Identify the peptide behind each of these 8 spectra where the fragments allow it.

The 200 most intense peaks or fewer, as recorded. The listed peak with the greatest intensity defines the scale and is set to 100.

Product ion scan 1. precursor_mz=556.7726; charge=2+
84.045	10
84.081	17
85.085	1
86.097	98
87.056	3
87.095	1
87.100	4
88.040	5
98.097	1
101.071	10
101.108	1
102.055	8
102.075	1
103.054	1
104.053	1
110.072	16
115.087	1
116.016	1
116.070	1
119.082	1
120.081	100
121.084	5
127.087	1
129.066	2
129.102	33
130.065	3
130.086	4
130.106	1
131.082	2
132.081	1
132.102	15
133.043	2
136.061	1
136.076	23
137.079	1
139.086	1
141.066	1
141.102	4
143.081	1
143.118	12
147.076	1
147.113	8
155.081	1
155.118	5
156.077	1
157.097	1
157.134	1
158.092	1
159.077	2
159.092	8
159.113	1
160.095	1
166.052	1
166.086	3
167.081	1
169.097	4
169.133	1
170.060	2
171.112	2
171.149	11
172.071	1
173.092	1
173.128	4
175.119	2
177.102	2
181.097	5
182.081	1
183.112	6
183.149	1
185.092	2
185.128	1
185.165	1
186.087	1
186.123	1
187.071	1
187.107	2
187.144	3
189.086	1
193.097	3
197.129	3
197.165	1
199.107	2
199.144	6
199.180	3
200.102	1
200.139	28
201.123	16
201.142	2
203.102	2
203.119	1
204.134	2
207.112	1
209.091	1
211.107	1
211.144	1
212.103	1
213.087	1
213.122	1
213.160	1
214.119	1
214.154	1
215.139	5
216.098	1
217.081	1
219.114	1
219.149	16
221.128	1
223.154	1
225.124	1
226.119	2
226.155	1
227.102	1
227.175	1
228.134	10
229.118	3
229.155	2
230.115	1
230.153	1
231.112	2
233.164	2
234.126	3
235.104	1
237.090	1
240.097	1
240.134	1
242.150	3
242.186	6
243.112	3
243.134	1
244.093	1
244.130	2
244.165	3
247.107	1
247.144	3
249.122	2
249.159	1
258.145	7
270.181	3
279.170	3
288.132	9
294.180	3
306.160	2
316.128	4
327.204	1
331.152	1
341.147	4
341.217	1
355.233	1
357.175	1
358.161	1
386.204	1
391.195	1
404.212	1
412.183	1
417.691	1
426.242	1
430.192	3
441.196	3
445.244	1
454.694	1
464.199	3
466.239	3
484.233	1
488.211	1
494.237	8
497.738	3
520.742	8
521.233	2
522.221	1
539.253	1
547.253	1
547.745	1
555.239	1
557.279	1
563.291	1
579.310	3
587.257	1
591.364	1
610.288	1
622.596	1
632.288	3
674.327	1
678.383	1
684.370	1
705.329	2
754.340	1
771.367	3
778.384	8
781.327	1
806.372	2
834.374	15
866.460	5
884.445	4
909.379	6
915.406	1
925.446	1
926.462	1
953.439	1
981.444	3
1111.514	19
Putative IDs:
  DLQHPNEFI (uncertain, 60%)
  other (uncertain, 40%)
Matched peaks:
ion	m/z
immonium F	120.081
immonium L/I	86.097
a2	201.123
immonium H	110.072
b7	834.374
y1	132.102
immonium Q	101.071
immonium E-H2O	84.045
immonium E	102.055
b4	494.237
a1	88.040
immonium F 13C	121.084
immonium L/I 13C	87.100
int(PNE)	341.147
y2	279.170
a4	466.239
b2	229.118
immonium N	87.056
b8	981.444
b6	705.329
b3	357.175
int(PNEF)	488.211
b2-H2O	211.107
immonium Q 13C	102.075
b7(2+)	417.691

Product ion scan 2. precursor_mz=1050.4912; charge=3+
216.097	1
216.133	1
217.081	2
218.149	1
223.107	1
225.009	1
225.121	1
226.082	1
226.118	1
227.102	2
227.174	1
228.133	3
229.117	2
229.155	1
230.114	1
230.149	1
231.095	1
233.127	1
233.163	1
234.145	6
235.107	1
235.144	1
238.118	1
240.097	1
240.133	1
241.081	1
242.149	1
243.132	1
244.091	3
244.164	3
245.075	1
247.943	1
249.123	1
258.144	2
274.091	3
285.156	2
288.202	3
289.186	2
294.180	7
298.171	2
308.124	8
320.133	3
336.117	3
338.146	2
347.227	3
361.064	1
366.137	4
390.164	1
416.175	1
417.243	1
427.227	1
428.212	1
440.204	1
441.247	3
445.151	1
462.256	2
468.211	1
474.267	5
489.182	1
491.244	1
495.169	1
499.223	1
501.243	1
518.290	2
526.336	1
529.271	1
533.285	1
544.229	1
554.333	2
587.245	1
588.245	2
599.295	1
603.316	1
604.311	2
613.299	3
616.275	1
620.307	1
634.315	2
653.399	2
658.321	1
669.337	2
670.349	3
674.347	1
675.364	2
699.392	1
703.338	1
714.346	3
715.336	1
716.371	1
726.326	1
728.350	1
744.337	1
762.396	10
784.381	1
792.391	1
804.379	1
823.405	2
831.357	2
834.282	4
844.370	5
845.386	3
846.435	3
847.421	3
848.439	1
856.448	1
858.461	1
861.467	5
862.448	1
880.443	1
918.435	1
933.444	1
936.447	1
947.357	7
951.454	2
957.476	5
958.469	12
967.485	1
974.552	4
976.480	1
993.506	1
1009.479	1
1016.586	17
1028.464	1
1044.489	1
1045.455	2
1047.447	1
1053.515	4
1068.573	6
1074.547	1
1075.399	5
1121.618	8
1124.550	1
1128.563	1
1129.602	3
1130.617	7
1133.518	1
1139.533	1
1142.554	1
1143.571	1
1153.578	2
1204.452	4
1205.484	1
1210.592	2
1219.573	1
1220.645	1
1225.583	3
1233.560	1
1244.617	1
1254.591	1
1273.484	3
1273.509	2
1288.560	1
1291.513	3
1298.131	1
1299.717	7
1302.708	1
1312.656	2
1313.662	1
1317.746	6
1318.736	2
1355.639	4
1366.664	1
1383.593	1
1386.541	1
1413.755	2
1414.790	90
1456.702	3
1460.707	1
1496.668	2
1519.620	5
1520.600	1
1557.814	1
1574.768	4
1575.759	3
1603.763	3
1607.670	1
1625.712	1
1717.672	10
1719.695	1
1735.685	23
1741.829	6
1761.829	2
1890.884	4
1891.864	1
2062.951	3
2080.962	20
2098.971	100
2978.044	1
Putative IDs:
  (cam)-DYC(cam)SNHLQESLDSEPPVFLVSNVDISK (uncertain, 50%)
  D(cam)YC(cam)SNHLQESLDSEPPVFLVSNVDISK (outside chance, 15%)
  DYC(cam)SNH(cam)LQESLDSEPPVFLVSNVDISK (outside chance, 5%)
  other (outside chance, 30%)
The doubt is over which residue is modified.
Matched peaks for the first candidate:
ion	m/z
y13	1414.790
b14	1735.685
b14-H2O	1717.672
y7	762.396
y10	1121.618
a2	308.124
y12-H2O	1299.717
int(PPV)	294.180
b7	947.357
y2	234.145
y12	1317.746
y8	861.467
b12	1519.620
b9	1204.452
y9	974.552
b6	834.282
b2	336.117
b10-H2O	1273.484
b10	1291.513
int(PPVF)	441.247
y3	347.227
y4	462.256
int(PPVFL)	554.333
y6	675.364
int(PPVFLV)	653.399
y13-NH3(2+)	699.392
y2-H2O	216.133
parent-H2O(3+)	1044.489
int(SNVD)	416.175

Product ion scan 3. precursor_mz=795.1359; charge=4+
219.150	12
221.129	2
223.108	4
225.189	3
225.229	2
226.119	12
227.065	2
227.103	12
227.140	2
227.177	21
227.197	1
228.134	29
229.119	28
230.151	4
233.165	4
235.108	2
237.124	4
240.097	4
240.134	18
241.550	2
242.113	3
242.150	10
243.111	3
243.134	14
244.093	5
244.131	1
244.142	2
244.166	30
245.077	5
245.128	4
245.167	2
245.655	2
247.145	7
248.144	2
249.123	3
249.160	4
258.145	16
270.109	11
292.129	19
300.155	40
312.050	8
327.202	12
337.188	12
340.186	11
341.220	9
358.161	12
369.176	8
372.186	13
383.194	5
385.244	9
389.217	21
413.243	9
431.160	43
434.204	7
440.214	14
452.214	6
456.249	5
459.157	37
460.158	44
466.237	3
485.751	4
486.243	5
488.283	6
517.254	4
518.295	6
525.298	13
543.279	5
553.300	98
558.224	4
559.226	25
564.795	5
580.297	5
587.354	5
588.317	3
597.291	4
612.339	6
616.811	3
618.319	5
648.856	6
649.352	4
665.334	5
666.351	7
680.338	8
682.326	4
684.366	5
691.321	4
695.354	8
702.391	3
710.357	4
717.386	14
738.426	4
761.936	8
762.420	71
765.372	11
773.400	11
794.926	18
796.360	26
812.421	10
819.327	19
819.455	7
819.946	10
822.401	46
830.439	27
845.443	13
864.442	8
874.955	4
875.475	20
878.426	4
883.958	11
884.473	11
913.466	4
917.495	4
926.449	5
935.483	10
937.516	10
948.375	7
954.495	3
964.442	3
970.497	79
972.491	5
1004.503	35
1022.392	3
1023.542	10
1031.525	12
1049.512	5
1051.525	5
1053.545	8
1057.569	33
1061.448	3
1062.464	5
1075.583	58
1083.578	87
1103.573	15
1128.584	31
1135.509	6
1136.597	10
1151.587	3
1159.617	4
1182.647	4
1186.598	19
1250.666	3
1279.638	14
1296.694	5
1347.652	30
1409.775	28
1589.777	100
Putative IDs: no peptide assigned

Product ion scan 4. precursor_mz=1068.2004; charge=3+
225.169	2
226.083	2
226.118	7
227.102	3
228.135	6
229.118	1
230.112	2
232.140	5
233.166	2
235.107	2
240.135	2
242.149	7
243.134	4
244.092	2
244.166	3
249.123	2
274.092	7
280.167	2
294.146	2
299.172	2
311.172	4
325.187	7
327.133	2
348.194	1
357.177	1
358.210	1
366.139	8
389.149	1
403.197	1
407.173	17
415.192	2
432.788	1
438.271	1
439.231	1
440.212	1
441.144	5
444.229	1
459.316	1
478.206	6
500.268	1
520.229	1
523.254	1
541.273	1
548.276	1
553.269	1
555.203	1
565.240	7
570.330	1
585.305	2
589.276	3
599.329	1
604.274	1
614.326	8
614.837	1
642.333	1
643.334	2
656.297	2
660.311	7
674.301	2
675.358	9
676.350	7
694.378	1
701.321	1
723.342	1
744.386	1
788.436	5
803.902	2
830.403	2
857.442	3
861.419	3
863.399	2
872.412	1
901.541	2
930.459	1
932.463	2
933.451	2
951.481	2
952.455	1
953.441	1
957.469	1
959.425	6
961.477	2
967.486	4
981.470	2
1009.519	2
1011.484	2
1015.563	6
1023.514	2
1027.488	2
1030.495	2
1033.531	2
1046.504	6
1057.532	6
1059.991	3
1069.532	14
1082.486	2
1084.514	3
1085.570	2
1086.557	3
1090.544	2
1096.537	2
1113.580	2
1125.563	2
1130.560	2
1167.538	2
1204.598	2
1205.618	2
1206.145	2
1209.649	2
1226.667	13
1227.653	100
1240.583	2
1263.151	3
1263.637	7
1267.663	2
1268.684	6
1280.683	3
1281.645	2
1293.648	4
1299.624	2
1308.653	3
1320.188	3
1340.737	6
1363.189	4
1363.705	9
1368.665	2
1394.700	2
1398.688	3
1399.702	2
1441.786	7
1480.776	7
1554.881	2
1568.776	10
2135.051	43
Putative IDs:
  GYWASLDASTQTTHELTIPN(deam)NLIGC(cam)IIGR (probable, 95%)
  GYWASLDASTQTTHELTIPNN(deam)LIGC(cam)IIGR (outside chance, 5%)
The doubt is over which residue is modified.
Matched peaks for the first candidate:
ion	m/z
y11	1227.653
b3	407.173
y6	675.358
y11(2+)	614.326
b5	565.240
y13	1441.786
b6-H2O	660.311
y9	1015.563
b4	478.206
y12	1340.737
y2	232.140
y7	788.436
y25(2+)	1363.189
y23(2+)	1263.151
y26(2+)	1398.688
y22(2+)	1205.618
y8	901.541
y14	1554.881
y10-NH3	1113.580
int(LIGC(cam))	444.229
b16-H2O(2+)	872.412
int(IPN(deam)N)	440.212

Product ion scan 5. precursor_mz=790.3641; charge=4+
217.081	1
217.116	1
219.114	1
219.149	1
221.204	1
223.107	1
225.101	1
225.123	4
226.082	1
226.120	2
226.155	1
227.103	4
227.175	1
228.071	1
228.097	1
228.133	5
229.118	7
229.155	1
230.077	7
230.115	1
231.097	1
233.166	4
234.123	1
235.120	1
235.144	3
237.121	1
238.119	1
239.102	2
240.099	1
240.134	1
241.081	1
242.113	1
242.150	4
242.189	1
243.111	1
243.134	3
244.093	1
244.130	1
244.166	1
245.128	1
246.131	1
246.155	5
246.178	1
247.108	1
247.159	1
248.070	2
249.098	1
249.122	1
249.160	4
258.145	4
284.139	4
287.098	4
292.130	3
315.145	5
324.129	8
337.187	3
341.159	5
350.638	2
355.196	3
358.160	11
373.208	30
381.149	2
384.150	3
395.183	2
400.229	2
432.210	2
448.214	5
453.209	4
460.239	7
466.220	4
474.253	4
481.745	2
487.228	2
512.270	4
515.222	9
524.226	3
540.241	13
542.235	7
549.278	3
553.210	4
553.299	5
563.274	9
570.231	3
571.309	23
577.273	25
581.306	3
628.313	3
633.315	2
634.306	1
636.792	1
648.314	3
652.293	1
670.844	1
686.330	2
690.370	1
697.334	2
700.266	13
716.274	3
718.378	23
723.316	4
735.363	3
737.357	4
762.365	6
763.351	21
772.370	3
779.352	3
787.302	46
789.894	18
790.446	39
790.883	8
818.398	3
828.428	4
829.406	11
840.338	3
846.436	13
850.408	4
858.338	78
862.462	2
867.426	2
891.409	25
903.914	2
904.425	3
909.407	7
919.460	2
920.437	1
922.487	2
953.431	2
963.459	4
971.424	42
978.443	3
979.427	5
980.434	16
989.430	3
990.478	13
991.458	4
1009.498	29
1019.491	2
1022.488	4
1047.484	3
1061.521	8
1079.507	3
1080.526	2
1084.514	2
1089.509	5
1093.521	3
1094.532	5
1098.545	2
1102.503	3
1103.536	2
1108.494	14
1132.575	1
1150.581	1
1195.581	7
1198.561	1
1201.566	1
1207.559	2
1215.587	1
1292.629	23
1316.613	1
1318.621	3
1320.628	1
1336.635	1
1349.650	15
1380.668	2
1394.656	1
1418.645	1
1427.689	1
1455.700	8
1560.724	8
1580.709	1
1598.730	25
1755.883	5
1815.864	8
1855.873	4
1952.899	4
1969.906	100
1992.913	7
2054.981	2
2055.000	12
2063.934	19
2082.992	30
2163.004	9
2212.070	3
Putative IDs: no peptide assigned

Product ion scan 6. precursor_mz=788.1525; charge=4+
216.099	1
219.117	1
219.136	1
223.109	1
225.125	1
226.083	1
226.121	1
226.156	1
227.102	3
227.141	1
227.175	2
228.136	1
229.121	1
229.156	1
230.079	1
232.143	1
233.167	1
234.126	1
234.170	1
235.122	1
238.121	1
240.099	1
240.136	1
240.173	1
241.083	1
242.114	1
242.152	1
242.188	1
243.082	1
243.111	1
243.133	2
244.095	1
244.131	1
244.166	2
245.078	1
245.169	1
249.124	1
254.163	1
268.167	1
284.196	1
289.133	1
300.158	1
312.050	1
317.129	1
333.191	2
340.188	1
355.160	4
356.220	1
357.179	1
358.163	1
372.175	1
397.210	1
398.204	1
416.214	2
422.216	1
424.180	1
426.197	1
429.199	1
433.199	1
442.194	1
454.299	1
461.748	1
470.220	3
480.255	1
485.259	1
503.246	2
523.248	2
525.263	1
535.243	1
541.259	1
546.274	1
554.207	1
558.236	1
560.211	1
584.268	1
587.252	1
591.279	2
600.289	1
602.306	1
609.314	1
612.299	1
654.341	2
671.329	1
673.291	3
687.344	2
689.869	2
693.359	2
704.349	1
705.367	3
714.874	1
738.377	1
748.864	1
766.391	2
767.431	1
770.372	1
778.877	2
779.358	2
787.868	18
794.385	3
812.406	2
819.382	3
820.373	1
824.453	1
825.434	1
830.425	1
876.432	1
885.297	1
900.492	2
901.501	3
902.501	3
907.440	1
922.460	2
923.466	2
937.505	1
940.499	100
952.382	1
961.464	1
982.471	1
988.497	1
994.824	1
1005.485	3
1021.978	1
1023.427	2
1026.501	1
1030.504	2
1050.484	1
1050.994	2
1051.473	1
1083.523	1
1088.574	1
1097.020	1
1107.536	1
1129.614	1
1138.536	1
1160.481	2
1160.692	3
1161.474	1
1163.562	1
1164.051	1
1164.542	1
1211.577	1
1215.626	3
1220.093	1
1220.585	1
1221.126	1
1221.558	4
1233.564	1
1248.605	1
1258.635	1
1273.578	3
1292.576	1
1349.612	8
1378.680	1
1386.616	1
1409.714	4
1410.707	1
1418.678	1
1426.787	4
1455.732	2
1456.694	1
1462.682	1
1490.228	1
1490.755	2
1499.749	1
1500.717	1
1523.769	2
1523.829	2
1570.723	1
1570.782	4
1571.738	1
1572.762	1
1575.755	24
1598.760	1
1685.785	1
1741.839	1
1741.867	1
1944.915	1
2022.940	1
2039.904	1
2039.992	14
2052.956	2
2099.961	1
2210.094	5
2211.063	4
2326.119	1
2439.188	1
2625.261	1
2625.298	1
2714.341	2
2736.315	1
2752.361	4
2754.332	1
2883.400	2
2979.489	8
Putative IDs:
  (cam)-IPEQSVLLLHAC(cam)AHNPTGVDPRPEQWK (outside chance, 35%)
  other (favoured, 65%)
Matched peaks:
ion	m/z
y7	940.499
y26	2979.489
b20	2210.094
int(PEQ)	355.160
y12	1409.714
int(PTGVD)	470.220
int(PE)	227.102
y12(2+)	705.367
y7-NH3	923.466
int(LL)	227.175
y5	687.344
y18(2+) 13C	1050.994
y2	333.191
int(PEQSVL)	654.341
b6-H2O	693.359
y13	1523.769
y12 13C	1410.707
int(PRPE)	480.255
y24-NH3	2736.315
y18(2+)	1050.484
y20	2326.119
y21	2439.188
int(PR)	254.163
y23	2625.298
b2	268.167
b7	824.453
b17-NH3(2+)	961.464
y26(2+)	1490.228
int(PEQSV)	541.259
y6-H2O	825.434
y18	2099.961
b5	612.299
int(PEQS)	442.194
a2	240.173
b4	525.263
b3	397.210
y17-H2O	1944.915
y20(2+)	1163.562
y7-H2O(2+)	461.748
int(QS)	216.099
b20-NH3(2+)	1097.020

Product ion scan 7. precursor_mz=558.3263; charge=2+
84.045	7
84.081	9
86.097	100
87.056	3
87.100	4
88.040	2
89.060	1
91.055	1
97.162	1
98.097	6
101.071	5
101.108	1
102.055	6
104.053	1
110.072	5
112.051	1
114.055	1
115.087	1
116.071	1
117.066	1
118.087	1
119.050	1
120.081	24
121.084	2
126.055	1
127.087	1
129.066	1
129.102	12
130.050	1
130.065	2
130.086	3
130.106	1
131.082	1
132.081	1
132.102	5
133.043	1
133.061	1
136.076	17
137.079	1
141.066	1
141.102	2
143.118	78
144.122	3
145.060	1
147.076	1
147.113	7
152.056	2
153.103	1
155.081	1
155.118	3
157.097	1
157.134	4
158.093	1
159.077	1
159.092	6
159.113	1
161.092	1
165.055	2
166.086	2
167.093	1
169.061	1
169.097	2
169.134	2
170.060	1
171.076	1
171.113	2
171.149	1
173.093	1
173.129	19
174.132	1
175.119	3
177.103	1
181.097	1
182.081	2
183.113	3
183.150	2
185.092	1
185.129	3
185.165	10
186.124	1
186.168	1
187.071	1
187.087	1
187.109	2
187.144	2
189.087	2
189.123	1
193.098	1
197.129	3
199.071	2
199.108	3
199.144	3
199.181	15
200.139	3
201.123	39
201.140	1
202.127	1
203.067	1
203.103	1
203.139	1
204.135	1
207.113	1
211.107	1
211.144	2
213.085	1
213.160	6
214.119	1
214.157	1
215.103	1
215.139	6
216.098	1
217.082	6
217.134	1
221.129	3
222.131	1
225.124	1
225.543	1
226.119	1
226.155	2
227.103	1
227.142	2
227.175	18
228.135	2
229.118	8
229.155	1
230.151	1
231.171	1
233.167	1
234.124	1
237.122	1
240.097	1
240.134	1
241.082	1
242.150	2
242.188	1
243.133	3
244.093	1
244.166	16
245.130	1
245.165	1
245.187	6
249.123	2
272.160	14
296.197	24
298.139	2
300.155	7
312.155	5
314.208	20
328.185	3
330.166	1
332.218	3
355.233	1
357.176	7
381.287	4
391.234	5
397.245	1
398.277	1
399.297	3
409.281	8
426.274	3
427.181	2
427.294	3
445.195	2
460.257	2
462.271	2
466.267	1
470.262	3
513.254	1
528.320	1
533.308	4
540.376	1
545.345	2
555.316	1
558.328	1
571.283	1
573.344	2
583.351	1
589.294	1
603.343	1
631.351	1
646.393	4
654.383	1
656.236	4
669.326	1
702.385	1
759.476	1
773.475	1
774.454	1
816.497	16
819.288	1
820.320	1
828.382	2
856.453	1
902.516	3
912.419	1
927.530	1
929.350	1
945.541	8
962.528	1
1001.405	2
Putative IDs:
  (cam)-IEGLLAAFPK (probable, 90%)
Matched peaks:
ion	m/z
immonium L/I	86.097
a1	143.118
immonium F	120.081
int(LL)	227.175
y8	816.497
y2	244.166
int(LL-CO)	199.181
a2	272.160
y1-H2O	129.102
immonium K-NH3	84.081
y9	945.541
immonium E-H2O	84.045
y1	147.113
b3	357.176
b2	300.155
immonium E	102.055
y3	391.234
y5	533.308
immonium L/I 13C	87.100
y6	646.393
int(LA-CO)	157.134
int(LA)	185.129
a1 13C	144.122
b4	470.262
y1-NH3	130.086
y2-NH3	227.142
y4	462.271
y2-H2O	226.155
immonium F 13C	121.084
b1	171.113
int(EG-CO)	159.077
int(FP-CO)	217.134
y7	759.476
int(GLLA)	355.233
parent(2+)	558.328
immonium K	101.108
b6	654.383
b5	583.351
int(EG)	187.071
int(FP)	245.130
y9-H2O	927.530
int(EG-H2O)	169.061

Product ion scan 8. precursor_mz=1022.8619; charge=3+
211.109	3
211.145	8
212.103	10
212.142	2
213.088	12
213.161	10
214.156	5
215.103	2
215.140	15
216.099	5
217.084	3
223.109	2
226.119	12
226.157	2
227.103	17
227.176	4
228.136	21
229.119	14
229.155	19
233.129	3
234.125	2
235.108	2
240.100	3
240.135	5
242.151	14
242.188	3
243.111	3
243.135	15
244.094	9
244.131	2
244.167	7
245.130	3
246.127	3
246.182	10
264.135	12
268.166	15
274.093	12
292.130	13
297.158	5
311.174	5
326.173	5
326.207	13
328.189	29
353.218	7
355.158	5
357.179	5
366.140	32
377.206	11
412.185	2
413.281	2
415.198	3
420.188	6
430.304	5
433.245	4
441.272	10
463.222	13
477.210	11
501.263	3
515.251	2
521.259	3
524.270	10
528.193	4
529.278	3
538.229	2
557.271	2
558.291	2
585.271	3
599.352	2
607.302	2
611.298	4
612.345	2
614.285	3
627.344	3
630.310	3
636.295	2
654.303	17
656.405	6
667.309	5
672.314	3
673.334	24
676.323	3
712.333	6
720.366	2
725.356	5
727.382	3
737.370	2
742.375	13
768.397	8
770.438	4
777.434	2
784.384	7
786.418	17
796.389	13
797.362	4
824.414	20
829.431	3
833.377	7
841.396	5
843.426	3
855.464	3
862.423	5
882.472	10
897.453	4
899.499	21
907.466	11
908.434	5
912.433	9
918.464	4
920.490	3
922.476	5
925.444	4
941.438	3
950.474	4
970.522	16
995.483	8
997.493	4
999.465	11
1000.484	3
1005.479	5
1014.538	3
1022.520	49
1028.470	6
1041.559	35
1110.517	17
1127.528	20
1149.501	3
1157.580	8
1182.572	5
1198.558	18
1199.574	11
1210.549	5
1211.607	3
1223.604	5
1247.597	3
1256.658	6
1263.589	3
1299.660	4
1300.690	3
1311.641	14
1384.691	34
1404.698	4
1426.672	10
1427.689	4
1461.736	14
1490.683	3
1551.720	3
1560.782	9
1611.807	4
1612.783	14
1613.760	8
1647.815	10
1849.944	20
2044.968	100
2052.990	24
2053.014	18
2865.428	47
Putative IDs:
  (cam)-SFQGPVLIGSAQGGVNIEDVAAENPEAIVK (favoured, 70%)
  other (outside chance, 30%)
Matched peaks:
ion	m/z
y10	1041.559
y13	1384.691
b6	673.334
b8	899.499
y2-NH3	229.155
b7	786.418
y9	970.522
int(VAA)	242.151
b2	292.130
a2	264.135
y7-NH3(2+)	377.206
b4	477.210
y2	246.182
b8-NH3	882.472
b7-H2O	768.397
y6	656.405
b3	420.188
int(NIE)	357.179
y4	430.304
int(GSA)	216.099
b13	1299.660
y7	770.438
y15	1611.807
int(QGG)	243.111
y4-NH3	413.281
int(AENP)	412.185

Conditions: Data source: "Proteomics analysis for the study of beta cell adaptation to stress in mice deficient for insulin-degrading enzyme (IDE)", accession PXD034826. The sample was taken from Mus musculus. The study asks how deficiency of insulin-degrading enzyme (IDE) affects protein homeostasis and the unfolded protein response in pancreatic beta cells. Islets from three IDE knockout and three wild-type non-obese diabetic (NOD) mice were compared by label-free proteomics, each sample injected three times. The proteins had been digested by trypsin. Analysis was carried out on timsTOF. Fragment m/z values are singly charged equivalents where a charge could be assigned, and as recorded otherwise.